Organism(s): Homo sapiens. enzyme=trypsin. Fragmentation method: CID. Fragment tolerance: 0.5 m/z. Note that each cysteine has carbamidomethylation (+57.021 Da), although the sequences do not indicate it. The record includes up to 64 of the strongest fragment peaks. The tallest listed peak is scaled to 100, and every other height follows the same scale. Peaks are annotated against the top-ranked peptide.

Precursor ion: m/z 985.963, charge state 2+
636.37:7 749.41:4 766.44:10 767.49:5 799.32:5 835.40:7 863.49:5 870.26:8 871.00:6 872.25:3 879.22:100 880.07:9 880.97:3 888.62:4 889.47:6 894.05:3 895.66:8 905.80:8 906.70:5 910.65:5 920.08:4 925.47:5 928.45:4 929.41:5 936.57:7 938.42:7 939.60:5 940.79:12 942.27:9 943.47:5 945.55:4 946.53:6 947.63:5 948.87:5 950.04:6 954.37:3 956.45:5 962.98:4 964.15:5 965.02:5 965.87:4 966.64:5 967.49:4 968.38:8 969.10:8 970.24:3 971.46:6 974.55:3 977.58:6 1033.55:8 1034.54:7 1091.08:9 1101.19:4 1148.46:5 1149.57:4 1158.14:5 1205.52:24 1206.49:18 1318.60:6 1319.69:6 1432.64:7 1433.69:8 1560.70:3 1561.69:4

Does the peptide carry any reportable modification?
No, none to report.

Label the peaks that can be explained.
- 799.32: y6
- 946.53: y7 +F
- 1033.55: y8 +S
- 1148.46: y9 +D
- 1205.52: y10 +G
- 1432.64: y12 +NL
- 1560.70: y13 +Q
- 879.22: y15^2 +PV
- 766.44: b7
- 938.42: b9 +GD
- 928.45: y7-18
- 929.41: y7-17
- 749.41: b7-17
- 767.49: b7 M+1
- 939.60: b9 M+1
- 1149.57: y9 M+1
- 1206.49: y10 M+1
- 1433.69: y12 M+1
- 1561.69: y13 M+1

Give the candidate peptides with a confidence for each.
VDPVQNLGDSFYCSIEK, probability 99%

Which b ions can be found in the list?
b7 and b9.

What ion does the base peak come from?
The ion at m/z 879.22 is y15^2, corresponding to the last 15 residues (PVQNLGDSFYCSIEK), charge 2+.

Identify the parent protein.
FRAS1-related extracellular matrix protein 2 (FREM2, Q5SZK8), residues 2900 to 2916.